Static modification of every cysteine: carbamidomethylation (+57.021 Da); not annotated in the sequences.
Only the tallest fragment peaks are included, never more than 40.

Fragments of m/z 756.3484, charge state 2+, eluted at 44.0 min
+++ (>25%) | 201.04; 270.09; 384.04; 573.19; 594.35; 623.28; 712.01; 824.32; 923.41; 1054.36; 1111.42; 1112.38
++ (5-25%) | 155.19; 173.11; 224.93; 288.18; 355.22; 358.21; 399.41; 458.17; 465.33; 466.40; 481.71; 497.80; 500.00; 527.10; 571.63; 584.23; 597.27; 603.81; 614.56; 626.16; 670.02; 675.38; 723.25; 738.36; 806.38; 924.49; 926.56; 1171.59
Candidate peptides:
#1 AESLGMVTEEGSSSK (0.99)
Modifications: none; Chemical formula: C60H102N16O27S; Calculated mass: 1510.6821 Da; Matched intensity: 57%; Bonds covered: 9 of 14; Protein: Ryanodine receptor 3 isoform X3 (ryr3, A0A8M3AWD0); Stretches of unproven order: A1-E2, G11-K15
Peak identities:
| m/z | ion |
|---|---|
| 173.11 | a2 |
| 201.04 | b2 |
| 270.09 | b3-18 |
| 288.18 | b3 |
| 458.17 | b5 |
| 465.33 | y5 |
| 594.35 | y6 |
| 603.81 | y12-18^2 |
| 712.01 | y14-18^2 |
| 723.25 | y7 |
| 806.38 | y8-18 |
| 824.32 | y8 |
| 923.41 | y9 |
| 924.49 | y9+i |
| 1054.36 | y10 |
| 1111.42 | y11 |
| 1112.38 | y11+i |

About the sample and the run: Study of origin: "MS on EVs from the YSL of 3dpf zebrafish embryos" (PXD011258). The biological source of the sample is Danio rerio. Digestion was done with trypsin. Setup: LTQ Orbitrap, HCD. The fragment scans are low resolution (about ±0.5 m/z).